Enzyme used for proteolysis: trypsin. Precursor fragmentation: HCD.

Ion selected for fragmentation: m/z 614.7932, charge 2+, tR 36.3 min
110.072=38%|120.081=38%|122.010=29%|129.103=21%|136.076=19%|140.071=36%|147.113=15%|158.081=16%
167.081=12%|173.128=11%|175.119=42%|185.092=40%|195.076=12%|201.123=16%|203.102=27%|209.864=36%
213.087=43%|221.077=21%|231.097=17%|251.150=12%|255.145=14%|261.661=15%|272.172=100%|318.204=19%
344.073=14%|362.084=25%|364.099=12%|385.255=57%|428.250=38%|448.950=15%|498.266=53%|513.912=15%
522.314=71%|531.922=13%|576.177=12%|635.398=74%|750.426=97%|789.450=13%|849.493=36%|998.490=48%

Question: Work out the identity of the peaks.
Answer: 175.12 [y1]; 272.17 [y2]; 385.26 [y3]; 522.31 [y4]; 635.40 [y5]; 318.20 [y5++]; 750.43 [y6]; 849.49 [y7]; 998.49 [y8]; 231.10 [b2]; 255.15 [y2-NH3]; 213.09 [b2-H2O]; 362.08 [b3-H2O]; 576.18 [b5-H2O]; 203.10 [a2]; 251.15 [int(LH)]; 364.10 [int(C[Methylthio]VD)]; 110.07 [imm H]

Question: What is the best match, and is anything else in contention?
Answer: ETC[Methylthio]VDLHLPR
Probability correct: 0.99